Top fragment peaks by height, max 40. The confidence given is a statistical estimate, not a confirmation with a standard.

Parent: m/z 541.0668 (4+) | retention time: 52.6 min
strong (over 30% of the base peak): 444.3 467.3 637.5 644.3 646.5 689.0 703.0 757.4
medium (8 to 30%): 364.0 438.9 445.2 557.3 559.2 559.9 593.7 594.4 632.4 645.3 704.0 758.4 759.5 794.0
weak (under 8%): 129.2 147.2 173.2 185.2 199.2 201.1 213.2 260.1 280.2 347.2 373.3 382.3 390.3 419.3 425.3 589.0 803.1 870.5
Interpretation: RRQQPPLGPSSSLLSLPSLK
ID confidence: 99%
Elemental formula: C95H165N29O28
Matched intensity: 74%
Cleavages seen: 12 of 19
From protein: TBC1 domain family member 10B (Tbc1d10b, Q8BHL3)
Protein positions: 633-652
Organism: Mus musculus
Precursor neutral mass: 2160.238 Da
Identified fragments: 147.2 = y1, 260.1 = y2, 347.2 = y3, 382.3 = b6 2+, 438.9 = b7 2+, 444.3 = y4, 445.2 = y4 M+1, 467.3 = b8 2+, 557.3 = y5, 559.2 = b10 2+, 637.5 = b12-H2O 2+, 644.3 = y6, 645.3 = y6 M+1, 646.5 = b12 2+, 703.0 = b13 2+, 757.4 = y7, 758.4 = y7 M+1, 794.0 = b15-H2O 2+, 803.1 = b15 2+, 870.5 = y8

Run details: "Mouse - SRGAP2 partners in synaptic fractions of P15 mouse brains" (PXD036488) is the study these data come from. The origin of the sample is Mus musculus. The sample: strain: Swiss; material: brain synaptic membrane fraction; time: postnatal day 15; extract: co-immunoprecipitation, on-bead tryptic digest. Digestion was done with trypsin. The instrument was Orbitrap Fusion, and the fragmentation method was HCD. Fragment masses are of low resolution, good to about 0.5 m/z.